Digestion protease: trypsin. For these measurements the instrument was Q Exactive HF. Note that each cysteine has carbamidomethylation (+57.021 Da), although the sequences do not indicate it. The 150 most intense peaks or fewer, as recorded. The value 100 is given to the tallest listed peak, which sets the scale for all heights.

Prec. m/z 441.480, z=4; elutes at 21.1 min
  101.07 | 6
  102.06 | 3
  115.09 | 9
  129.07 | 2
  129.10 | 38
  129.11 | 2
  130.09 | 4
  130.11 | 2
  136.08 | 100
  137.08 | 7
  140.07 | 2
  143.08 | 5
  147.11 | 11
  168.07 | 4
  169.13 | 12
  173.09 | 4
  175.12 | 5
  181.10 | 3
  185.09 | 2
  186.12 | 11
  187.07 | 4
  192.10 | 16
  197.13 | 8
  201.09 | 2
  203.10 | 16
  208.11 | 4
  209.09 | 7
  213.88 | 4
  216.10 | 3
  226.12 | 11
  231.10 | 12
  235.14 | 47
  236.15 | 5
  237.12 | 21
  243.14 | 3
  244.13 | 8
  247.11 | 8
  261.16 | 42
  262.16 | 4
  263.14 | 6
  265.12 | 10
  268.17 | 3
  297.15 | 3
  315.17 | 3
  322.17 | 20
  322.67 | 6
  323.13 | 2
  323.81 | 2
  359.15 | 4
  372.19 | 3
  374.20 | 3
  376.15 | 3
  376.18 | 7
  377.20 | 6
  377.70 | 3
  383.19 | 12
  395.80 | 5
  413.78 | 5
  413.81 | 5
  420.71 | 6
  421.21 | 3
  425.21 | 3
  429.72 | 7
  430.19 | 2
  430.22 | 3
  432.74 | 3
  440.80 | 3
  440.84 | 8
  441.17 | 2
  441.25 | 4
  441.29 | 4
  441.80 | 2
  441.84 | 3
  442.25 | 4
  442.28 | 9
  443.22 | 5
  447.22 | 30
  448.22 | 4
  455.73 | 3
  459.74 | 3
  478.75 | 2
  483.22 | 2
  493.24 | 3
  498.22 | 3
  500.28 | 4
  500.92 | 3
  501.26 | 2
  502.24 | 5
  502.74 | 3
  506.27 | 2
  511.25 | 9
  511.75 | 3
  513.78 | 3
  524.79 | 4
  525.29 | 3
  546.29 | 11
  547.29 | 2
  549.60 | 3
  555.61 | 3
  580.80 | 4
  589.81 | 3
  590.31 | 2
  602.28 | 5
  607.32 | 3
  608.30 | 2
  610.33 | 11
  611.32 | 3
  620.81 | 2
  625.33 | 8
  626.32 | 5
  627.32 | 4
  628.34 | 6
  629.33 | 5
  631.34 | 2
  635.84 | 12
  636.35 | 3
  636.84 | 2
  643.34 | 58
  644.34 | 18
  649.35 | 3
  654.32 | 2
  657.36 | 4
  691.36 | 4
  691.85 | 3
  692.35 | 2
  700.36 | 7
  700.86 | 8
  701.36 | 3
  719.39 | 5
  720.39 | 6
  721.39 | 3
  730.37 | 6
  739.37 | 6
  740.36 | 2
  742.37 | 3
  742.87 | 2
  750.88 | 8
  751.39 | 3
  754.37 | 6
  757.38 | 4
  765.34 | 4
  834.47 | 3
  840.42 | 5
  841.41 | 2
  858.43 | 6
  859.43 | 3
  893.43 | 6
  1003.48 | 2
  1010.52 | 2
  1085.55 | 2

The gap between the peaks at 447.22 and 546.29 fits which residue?
Here the gap is 99.07, a match for valine (V) with its residue mass of 99.07.

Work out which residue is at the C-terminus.
Lysine, i.e. K.

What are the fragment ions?
147.11 is y1 +K, 261.16 is y2 +N, 376.18 is y3 +D, 447.22 is y4 +A, 546.29 is y5 +V, 643.34 is y6 +P, 322.17 is y6++, 1085.55 is y10, 635.84 is y12++ +GK, 700.36 is y13++ +E, 750.88 is y14++ +T, 500.92 is y14+++, 263.14 is b2 +VY, 129.10 is y1-H2O, 130.09 is y1-NH3, 243.14 is y2-H2O, 244.13 is y2-NH3, 359.15 is y3-NH3, 430.19 is y4-NH3, 625.33 is y6-H2O, 626.32 is y6-NH3, 754.37 is y7-NH3, 377.20 is y7-H2O++, 1010.52 is y9-H2O, 691.36 is y13-H2O++, 691.85 is y13-NH3++, 742.37 is y14-NH3++, 235.14 is a2, 169.13 is int. PV-CO, 186.12 is int. GK, 187.07 is int. EG, 197.13 is int. PV, 203.10 is int. TE-CO, 226.12 is int. QP, 231.10 is int. TE, 237.12 is int. YT-CO, 247.11 is int. YT-H2O, 265.12 is int. YT, 268.17 is int. PVA, 297.15 is int. EGK-H2O, 315.17 is int. EGK, 372.19 is int. EGKG, 383.19 is int. PVAD, 443.22 is int. GEKQ, 101.07 is immonium Q, 102.06 is immonium E, 136.08 is immonium Y, 130.11 is y1-H2O 13C, 137.08 is immonium Y 13C, 236.15 is a2 13C, 262.16 is y2 13C, 322.67 is y6++ 13C, 377.70 is y7-H2O++ 13C, 448.22 is y4 13C, 501.26 is y14+++ 13C, 547.29 is y5 13C, 644.34 is y6 13C, 692.35 is y13-NH3++ 13C, 700.86 is y13++ 13C, 701.36 is y13++ 13C2, 742.87 is y14-NH3++ 13C, 751.39 is y14++ 13C

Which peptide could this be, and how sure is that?
- VYTEGKGEKQPVADNK (confidence 99%)

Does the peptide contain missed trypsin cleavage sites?
2: after K6 and K9.

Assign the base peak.
The peak at m/z 136.08 is the ion immonium Y, which here means the immonium ion of tyrosine.

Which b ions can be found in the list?
b2.